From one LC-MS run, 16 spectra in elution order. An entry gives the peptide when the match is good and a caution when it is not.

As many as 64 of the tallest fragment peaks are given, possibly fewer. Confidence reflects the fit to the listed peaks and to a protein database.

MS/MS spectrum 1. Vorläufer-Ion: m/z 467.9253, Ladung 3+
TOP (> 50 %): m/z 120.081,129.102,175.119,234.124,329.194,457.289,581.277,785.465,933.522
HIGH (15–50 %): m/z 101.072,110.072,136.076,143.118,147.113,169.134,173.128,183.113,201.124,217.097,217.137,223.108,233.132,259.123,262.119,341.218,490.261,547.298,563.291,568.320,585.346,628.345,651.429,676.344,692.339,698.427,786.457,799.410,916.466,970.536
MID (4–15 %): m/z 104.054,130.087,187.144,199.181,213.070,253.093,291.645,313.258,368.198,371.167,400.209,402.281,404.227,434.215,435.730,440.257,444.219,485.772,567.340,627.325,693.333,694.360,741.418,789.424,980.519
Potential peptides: {"NFGIGQSIQPK[Carbamidomethyl]R": "medium, 75%"}
Ion assignments: 101.072 Q immonium, 120.081 F immonium, 175.119 y1, 234.124 a2, 262.119 b2, 440.257 y3-NH3, 457.289 y3, 485.772 y8^2+, 567.340 y4-H2O, 568.320 y4-NH3, 585.346 y4, 698.427 y5, 785.465 y6, 799.410 b8-H2O, 970.536 y8

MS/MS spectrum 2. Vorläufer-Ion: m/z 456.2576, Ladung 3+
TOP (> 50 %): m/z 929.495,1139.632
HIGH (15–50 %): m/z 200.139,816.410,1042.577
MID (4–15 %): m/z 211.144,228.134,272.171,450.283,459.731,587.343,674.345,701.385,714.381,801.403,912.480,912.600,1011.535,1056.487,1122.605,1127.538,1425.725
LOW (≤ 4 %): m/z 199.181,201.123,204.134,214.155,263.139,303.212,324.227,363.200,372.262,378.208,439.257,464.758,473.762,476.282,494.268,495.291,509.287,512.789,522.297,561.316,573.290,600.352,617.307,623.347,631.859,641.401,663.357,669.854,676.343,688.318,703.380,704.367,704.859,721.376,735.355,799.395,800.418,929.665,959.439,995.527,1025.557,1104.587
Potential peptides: {"NLPLLN[Deamidated]NHFRK": "high, 98%"}
Ion assignments: 200.139 a2, 211.144 int(LP), 228.134 b2, 303.212 y2, 324.227 int(LPL), 439.257 int(PLLN[Deamidated]), 450.283 y3, 587.343 y4, 701.385 y5, 816.410 y6, 929.495 y7, 1025.557 y8-NH3, 1042.577 y8, 1122.605 y9-NH3, 1139.632 y9

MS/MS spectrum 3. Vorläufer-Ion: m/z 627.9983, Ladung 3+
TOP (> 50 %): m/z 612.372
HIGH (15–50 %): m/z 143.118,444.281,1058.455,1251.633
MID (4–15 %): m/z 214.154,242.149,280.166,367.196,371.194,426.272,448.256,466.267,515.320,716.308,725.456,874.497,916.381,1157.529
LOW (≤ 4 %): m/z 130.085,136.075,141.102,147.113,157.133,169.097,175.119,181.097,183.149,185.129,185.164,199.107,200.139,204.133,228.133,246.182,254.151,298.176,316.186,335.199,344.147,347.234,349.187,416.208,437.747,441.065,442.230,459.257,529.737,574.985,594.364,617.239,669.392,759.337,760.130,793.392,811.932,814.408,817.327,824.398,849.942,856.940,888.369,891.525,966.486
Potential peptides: {"[Carbamidomethyl]-IAEAKDEDEVIPAPTVK": "low, 60%", "IAE[Carbamidomethyl]AKDEDEVIPAPTVK": "very low, 15%"}
The peaks do not settle the modification site.
Ion assignments (best match): 130.085 y1-NH3, 141.102 int(PA-CO), 143.118 a1, 147.113 y1, 169.097 int(PA), 181.097 int(PT-H2O), 199.107 int(PT), 200.139 int(AK), 214.154 a2, 242.149 b2, 246.182 y2, 298.176 y6-NH3^2+, 344.147 int(DEV), 347.234 y3, 367.196 int(PAPT), 371.194 b3, 426.272 y4-H2O, 442.230 b4, 444.281 y4, 466.267 int(PAPTV), 515.320 y5, 529.737 b9^2+, 594.364 y6-H2O, 612.372 y6, 725.456 y7, 1058.455 b9, 1157.529 b10

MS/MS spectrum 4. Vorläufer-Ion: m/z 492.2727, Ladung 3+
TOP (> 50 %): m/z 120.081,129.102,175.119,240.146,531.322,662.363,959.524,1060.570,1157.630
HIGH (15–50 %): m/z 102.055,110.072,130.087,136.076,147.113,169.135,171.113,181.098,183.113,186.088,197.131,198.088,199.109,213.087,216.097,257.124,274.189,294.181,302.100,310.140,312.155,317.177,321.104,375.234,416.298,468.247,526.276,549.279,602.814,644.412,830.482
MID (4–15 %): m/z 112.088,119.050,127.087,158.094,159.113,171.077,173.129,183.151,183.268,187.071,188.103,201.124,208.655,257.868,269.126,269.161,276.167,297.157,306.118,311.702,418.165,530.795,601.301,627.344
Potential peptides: {"NTVPTEWIDIKR at M+3": "high, 99%"}
Ion assignments: 102.055 E immonium, 112.088 R-NH3 immonium, 158.094 y1-NH3, 175.119 y1, 188.103 a2, 198.088 b2-H2O, 208.655 y3^2+, 216.097 b2, 297.157 b3-H2O, 416.298 y3, 530.795 y8^2+, 531.322 y4, 644.412 y5, 830.482 y6, 959.524 y7, 1060.570 y8, 1157.630 y9

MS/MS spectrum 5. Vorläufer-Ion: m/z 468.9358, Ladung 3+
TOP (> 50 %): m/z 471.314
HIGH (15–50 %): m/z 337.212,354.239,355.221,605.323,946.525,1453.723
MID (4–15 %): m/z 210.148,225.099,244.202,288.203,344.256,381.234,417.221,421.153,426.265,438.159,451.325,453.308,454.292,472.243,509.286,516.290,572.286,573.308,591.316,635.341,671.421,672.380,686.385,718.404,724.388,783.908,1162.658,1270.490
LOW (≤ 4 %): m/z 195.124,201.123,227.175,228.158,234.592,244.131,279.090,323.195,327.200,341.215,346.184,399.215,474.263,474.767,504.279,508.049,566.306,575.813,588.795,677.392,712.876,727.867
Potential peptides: {"SKLPM[Oxidation]IITTDLR at M+1": "medium, 75%"}
Ion assignments: 244.131 y4-NH3^2+, 288.203 y2, 426.265 b4, 504.279 y4, 573.308 b5, 605.323 y5, 686.385 b6, 718.404 y6

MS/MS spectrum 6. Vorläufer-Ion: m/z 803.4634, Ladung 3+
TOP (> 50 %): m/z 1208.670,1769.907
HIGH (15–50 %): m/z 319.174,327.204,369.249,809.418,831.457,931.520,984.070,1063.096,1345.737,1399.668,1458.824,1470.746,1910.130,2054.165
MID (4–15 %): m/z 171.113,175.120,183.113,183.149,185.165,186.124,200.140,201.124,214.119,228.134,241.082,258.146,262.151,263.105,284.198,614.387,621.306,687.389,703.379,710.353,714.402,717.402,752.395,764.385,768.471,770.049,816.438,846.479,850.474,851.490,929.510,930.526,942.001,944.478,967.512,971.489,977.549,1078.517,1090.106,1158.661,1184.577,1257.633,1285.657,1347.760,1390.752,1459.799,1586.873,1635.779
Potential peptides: unassigned

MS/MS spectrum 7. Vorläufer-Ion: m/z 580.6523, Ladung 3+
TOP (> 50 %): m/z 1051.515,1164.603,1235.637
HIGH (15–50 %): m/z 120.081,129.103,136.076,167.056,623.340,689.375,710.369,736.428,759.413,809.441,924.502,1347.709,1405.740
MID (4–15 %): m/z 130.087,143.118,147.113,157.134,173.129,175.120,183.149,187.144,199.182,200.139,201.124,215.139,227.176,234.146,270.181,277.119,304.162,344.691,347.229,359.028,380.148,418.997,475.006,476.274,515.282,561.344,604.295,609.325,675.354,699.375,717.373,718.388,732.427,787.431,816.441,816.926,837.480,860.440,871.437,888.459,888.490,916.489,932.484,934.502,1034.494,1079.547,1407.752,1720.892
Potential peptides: {"TTKD[Carbamidomethyl]TLVSTLFELSK": "very low, 35%", "[Carbamidomethyl]-TTKDTLVSTLFELSK": "very low, 20%", "TTK[Carbamidomethyl]DTLVSTLFELSK": "very low, 20%"}
The peaks do not settle the modification site.
Ion assignments (best match): 120.081 F immonium, 129.103 y1-H2O, 130.087 y1-NH3, 147.113 y1, 234.146 y2, 347.229 y3, 476.274 y4, 515.282 int(KD[Carbamidomethyl]TL), 604.295 b5, 623.340 y5, 699.375 b6-H2O, 717.373 b6, 736.428 y6, 816.441 b7, 837.480 y7, 924.502 y8

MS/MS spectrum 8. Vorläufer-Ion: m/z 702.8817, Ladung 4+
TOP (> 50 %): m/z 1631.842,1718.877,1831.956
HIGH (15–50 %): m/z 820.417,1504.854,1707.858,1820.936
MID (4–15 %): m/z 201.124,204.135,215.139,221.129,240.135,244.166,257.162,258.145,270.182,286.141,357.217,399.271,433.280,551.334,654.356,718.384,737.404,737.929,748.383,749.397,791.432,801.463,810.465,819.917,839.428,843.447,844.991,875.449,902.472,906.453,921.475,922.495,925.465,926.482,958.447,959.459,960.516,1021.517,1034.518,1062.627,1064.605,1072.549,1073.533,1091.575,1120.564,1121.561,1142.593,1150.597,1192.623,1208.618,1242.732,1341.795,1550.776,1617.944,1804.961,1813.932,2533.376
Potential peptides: {"SAVKELYDVDALYVNTLIRPN[Deamidated]GTKK": "fairly high, 85%"}
Ion assignments: 240.135 b3-H2O, 258.145 b3, 433.280 y4, 791.432 b7, 801.463 y7, 844.991 y15^2+, 906.453 b8, 1120.564 b10, 1121.561 b10 isotope, 1208.618 b22-NH3^2+, 1242.732 y11, 1341.795 y12, 1504.854 y13, 1617.944 y14, 2533.376 y22-H2O

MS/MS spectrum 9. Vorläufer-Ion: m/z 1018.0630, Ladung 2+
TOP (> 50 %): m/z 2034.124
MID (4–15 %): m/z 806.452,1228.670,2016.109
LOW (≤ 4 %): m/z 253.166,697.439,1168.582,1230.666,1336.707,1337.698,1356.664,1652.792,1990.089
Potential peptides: {"IRLVSQPTFAN[Deamidated]GLIGGFSR at M+1": "low, 60%"}
Ion assignments: 253.166 b2-NH3, 697.439 b6, 806.452 y8, 1228.670 b11, 1337.698 y13, 2034.124 parent

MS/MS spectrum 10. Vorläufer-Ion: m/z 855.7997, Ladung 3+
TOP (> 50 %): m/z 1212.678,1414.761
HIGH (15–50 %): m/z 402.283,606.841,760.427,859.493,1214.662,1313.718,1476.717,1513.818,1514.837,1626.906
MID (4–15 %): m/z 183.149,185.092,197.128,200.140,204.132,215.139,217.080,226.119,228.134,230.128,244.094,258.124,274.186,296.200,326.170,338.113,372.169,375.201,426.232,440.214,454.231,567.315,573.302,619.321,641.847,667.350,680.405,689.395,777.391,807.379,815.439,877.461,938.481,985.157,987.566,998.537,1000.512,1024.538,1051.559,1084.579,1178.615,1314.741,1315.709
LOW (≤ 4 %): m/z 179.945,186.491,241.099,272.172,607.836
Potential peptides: {"WANPIDGAIIVTTPQQVATADVRK at M+1": "high, 99%"}
Ion assignments: 200.140 int(QV-CO), 226.119 int(PQ), 228.134 int(QV), 230.128 a2, 244.094 int(DGA), 258.124 b2, 326.170 int(PID), 372.169 b3, 402.283 y3, 440.214 int(NPID), 454.231 int(PIDGA), 567.315 int(PIDGAI), 606.841 y11^2+, 689.395 y6, 760.427 y7, 807.379 b8-H2O, 859.493 y8, 938.481 b9, 987.566 y9, 1051.559 b10, 1212.678 y11, 1313.718 y12, 1414.761 y13, 1513.818 y14, 1626.906 y15

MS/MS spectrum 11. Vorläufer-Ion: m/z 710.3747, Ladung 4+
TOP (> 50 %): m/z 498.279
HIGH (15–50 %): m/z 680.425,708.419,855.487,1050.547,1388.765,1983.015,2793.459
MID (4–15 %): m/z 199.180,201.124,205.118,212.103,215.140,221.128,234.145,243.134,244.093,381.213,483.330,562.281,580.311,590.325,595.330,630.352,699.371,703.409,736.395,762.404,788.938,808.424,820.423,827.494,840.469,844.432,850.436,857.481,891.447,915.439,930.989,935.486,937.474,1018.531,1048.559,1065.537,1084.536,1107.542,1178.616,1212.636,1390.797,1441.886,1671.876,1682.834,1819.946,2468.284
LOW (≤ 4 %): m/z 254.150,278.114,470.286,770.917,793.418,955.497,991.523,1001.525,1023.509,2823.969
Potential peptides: {"RGLGNPLFYNESTPIKLEEVAQFSK at M+1": "high, 98%"}
Ion assignments: 212.103 int(NP), 215.140 int(LE-CO), 234.145 y2, 243.134 int(LE), 244.093 int(NE), 278.114 int(YN), 381.213 y3, 470.286 a5, 498.279 b5, 580.311 y5, 595.330 b6, 680.425 a7, 708.419 b7, 788.938 y14^2+, 808.424 y7, 827.494 a8, 855.487 b8, 937.474 y8, 1001.525 b9-NH3, 1018.531 b9, 1050.547 y9, 1065.537 y18^2+, 1388.765 y12, 1819.946 y16, 1983.015 y17

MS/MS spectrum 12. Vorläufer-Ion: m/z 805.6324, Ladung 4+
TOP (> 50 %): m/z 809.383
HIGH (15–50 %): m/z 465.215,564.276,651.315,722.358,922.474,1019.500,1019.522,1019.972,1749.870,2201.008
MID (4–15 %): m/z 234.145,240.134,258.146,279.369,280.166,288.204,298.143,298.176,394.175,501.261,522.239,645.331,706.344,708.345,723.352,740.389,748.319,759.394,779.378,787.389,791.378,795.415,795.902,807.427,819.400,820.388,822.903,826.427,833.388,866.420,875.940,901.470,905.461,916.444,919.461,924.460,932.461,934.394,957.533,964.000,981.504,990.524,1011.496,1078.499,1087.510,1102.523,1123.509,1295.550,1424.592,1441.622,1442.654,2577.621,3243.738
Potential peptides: {"GKDNFADE[Carbamidomethyl]FVDEKIGLSDYPLSASVAC[Carbamidomethyl]SK": "very low, 20%", "GKDNFADEFVD[Carbamidomethyl]EKIGLSDYPLSASVAC[Carbamidomethyl]SK": "very low, 10%"}
The peaks do not settle the modification site.
Ion assignments (best match): 234.145 y2, 240.134 int(EK-H2O), 258.146 int(EK), 280.166 int(PLS-H2O), 298.176 int(PLS), 394.175 y3, 465.215 y4, 501.261 y10-H2O^2+, 564.276 y5, 651.315 y6, 722.358 y7, 748.319 b7, 791.378 y8-H2O, 809.383 y8, 833.388 b14^2+, 922.474 y9, 934.394 b8, 1011.496 y19-H2O^2+, 1019.522 y10, 1295.550 b11, 1424.592 b12, 2201.008 b19

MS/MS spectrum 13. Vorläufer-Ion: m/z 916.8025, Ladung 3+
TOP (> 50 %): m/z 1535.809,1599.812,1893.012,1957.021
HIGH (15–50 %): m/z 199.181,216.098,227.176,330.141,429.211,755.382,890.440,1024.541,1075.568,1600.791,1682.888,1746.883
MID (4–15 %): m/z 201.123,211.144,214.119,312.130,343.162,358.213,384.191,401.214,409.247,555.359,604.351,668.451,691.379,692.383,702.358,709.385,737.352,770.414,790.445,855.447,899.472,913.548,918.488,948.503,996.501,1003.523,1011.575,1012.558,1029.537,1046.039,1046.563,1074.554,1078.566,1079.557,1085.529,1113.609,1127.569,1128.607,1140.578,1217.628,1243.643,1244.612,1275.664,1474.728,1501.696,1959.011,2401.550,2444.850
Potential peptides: {"NTNVYPTPIFPTSAHENM[Oxidation]LTTLLR at M+2": "fairly high, 90%"}
Ion assignments: 216.098 b2, 312.130 b3-H2O, 330.141 b3, 358.213 int(PIF), 401.214 a4, 409.247 int(PTPI), 429.211 b4, 913.548 y8-CH4SO, 1029.537 y18^2+, 1243.643 y10, 1535.809 y14-CH4SO, 1599.812 y14, 1682.888 y15-CH4SO, 1746.883 y15, 1893.012 y17-CH4SO, 1957.021 y17

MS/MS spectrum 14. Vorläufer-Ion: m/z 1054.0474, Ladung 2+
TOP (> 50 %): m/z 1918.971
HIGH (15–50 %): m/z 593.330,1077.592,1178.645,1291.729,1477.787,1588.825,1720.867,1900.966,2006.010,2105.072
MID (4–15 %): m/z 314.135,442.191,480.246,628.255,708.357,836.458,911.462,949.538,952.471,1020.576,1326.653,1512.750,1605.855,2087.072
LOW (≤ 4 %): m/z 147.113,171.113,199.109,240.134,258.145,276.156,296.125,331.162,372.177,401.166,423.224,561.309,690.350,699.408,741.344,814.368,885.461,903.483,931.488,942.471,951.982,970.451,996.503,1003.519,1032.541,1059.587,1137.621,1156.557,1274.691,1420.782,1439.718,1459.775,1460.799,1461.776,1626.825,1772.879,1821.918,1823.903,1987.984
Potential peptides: {"VSPTDQGELTGALKDLGFEK at M+2": "high, 99%"}
Ion assignments: 147.113 y1, 171.113 int(LG), 199.109 int(PT), 258.145 y2-H2O, 276.156 y2, 296.125 int(PTD-H2O), 314.135 int(PTD), 401.166 int(SPTD), 423.224 y3, 442.191 int(PTDQ), 480.246 y4, 593.330 y5, 628.255 int(PTDQGE), 690.350 y6-H2O, 708.357 y6, 814.368 b8, 836.458 y7, 911.462 y17^2+, 949.538 y8, 1003.519 y19^2+, 1020.576 y9, 1059.587 y10-H2O, 1077.592 y10, 1156.557 b12, 1178.645 y11, 1274.691 y12-NH3, 1291.729 y12, 1420.782 y13, 1459.775 y14-H2O, 1477.787 y14, 1512.750 b15, 1588.825 y15-NH3, 1605.855 y15, 1720.867 y16, 1821.918 y17, 1900.966 y18-H2O, 1918.971 y18, 1987.984 y19-H2O, 2006.010 y19, 2105.072 parent

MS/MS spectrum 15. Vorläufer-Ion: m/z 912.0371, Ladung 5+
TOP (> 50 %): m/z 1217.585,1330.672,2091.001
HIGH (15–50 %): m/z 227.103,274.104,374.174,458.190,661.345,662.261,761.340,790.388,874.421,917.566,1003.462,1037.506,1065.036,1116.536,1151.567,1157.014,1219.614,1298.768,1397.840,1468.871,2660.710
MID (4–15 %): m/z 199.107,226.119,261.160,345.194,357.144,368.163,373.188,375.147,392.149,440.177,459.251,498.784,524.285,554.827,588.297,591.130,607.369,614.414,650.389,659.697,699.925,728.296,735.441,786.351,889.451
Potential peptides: {"KPIQVLTHPQVGVANNDSDDLPEFLESNNDDDFVEHYVSR at M+3": "medium, 65%", "KPIQVLTHPQVGVANNDSDDLPEFLESN[Deamidated]NDDDFVEHYVSR at M+2": "very low, 10%", "KPIQVLTHPQVGVANNDSDDLPEFLESNN[Deamidated]DDDFVEHYVSR at M+2": "very low, 10%"}
The 1 Da shift has two readings: isotope or deamidation.
Ion assignments (best match): 374.174 int(PEF), 524.285 y4, 661.345 y5, 790.388 y6, 889.451 y7, 917.566 b8, 1065.036 b20^2+, 1151.567 y9, 1298.768 b12, 1397.840 b13, 1468.871 b14

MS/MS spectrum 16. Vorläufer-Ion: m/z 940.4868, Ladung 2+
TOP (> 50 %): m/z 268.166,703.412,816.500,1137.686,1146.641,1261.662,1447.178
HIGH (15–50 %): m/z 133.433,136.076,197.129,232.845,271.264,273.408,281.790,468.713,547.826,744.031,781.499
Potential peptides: {"LTAADFN[Deamidated]GC[Carbamidomethyl]LLTVLQSR": "fairly high, 90%"}
Ion assignments: 197.129 b2-H2O, 268.166 b3-H2O, 703.412 y6, 816.500 y7, 1146.641 y10, 1261.662 y11

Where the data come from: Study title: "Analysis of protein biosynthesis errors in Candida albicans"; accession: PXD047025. This one is from Candida albicans. The study develops mass spectrometry and bioinformatics pipelines to detect low-level amino acid misincorporation across the Candida albicans proteome. It compares a wild-type strain with an engineered strain that misincorporates leucine at high levels at CUG codons. Each lysate was split into 8 gel fractions, and the fractions were reinjected using exclusion lists. Glass-bead lysis, then 12% SDS-PAGE with 8 gel fractions per lane and in-gel tryptic digestion. C18 nanoLC with a 92 min gradient on a Q Exactive, DDA top-10 HCD. Reinjections used exclusion lists of the most abundant peptides. Recorded for this sample: strain: T0; genotype: wild type; material: cells; medium: YPD; time: exponential phase (OD 1.0-1.5). The peptides result from digestion with trypsin. MS/MS acquired on Q Exactive.